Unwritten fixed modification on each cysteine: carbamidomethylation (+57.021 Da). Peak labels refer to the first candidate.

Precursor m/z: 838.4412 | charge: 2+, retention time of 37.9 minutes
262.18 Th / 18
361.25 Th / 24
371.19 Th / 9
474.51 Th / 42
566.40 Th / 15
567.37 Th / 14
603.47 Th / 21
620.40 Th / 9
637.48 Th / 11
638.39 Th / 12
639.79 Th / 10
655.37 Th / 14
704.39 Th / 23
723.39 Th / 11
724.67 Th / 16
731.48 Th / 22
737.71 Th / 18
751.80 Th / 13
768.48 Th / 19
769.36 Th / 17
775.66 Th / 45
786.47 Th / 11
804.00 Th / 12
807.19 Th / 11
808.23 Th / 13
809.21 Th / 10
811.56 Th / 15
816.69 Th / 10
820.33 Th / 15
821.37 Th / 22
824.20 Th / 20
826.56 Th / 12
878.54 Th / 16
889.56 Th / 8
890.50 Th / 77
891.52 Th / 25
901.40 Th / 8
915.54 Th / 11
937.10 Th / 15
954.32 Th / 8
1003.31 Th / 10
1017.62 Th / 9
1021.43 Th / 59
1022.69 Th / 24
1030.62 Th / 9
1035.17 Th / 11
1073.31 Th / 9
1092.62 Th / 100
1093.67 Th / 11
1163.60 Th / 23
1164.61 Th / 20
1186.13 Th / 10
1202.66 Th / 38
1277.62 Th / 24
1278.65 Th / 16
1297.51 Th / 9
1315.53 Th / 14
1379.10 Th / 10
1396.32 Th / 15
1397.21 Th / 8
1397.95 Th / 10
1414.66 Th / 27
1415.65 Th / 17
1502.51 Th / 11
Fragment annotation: y2 +SR at 262.18 | y3 +V at 361.25 | y4 +L at 474.51 | y5 +E at 603.47 | y6 +T at 704.39 | y7 +A at 775.66 | y8 +D at 890.50 | y9 +M at 1021.43 | y10 +A at 1092.62 | y11 +A at 1163.60 | y12 +N at 1277.62 | y14²⁺ +AL at 731.48 | b7 at 655.37 | b8 +M at 786.47 | b9 +D at 901.40 | b12 +ATE at 1202.66 | b13 +L at 1315.53 | b14 +V at 1414.66 | b6-H2O at 566.40 | b7-H2O at 637.48 | b7-NH3 at 638.39 | b8-H2O at 768.48 | a4 at 371.19 | y8 iso1 at 891.52 | y10 iso1 at 1093.67 | y11 iso1 at 1164.61 | y12 iso1 at 1278.65 | b14 iso1 at 1415.65
Potential peptides:
1. TLALNAAMDATELVSR [99%]
PTMs: none
Elemental formula: C70H122N20O25S
Calculated mass: 1674.8611 Da
Backbone bonds with an ion: 12 of 15
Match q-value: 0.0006
Protein's organism: Trypanosoma brucei
Stretches of unproven order: T1-L2, A3-L4, S15-R16

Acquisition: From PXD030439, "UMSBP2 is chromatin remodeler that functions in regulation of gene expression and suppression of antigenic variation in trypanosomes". Sample: Trypanosoma brucei. Conditions of this sample: material: cell lysate; treatment: affinity pull-down with TbUMSBP2 bait; extract: high-salt eluate, SDS-PAGE gel band, tryptic digest. Proteolytic enzyme: trypsin. Recorded with CID fragmentation (instrument: LTQ Orbitrap). Fragment masses are of low resolution, good to about 0.5 m/z.